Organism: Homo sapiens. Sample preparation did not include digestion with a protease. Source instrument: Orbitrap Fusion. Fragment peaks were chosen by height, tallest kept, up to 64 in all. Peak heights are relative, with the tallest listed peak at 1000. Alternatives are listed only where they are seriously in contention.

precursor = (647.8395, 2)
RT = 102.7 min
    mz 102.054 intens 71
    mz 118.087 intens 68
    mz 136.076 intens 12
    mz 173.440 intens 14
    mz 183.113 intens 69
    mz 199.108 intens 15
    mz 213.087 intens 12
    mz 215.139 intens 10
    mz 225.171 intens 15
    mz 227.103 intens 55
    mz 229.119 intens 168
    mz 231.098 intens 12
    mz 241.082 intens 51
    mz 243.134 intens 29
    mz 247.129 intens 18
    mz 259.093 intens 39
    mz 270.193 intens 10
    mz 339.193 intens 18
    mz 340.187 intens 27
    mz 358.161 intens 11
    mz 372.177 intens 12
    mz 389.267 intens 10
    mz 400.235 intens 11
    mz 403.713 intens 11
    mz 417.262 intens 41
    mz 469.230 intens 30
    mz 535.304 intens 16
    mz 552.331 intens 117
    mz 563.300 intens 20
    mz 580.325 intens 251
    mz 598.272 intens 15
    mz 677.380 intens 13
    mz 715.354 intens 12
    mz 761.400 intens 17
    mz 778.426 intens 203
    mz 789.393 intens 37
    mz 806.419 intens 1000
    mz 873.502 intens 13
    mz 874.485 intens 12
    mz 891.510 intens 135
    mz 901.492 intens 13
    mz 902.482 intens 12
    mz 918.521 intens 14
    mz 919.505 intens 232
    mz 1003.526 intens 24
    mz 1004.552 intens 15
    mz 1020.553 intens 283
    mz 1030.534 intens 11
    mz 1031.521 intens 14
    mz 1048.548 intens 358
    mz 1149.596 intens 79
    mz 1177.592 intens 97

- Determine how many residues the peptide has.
  10 residues long.

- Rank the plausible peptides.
  RIFYPEIEEV (0.99)

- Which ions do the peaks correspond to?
  102.054 E immonium, 118.087 y1, 136.076 Y immonium, 199.108 internal PE-28, 215.139 internal EI-28, 227.103 internal PE, 229.119 y2-18, 231.098 internal EE-28, 241.082 internal EE-18, 243.134 internal EI, 247.129 y2, 259.093 internal EE, 270.193 b2, 339.193 b5^2, 340.187 internal PEI, 358.161 y3-18, 372.177 internal EIE, 389.267 a3, 400.235 b3-17, 403.713 b6^2, 417.262 b3, 469.230 internal PEIE, 552.331 a4, 563.300 b4-17, 580.325 b4, 598.272 internal PEIEE, 677.380 b5, 715.354 y6, 778.426 a6, 789.393 b6-17, 806.419 b6, 891.510 a7, 901.492 b7-18, 902.482 b7-17, 919.505 b7, 1020.553 a8, 1030.534 b8-18, 1031.521 b8-17, 1048.548 b8, 1149.596 a9, 1177.592 b9

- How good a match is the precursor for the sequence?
  Calc. m/z 647.8375, error +3.0 ppm.

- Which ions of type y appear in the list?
  y1, y2 and y6.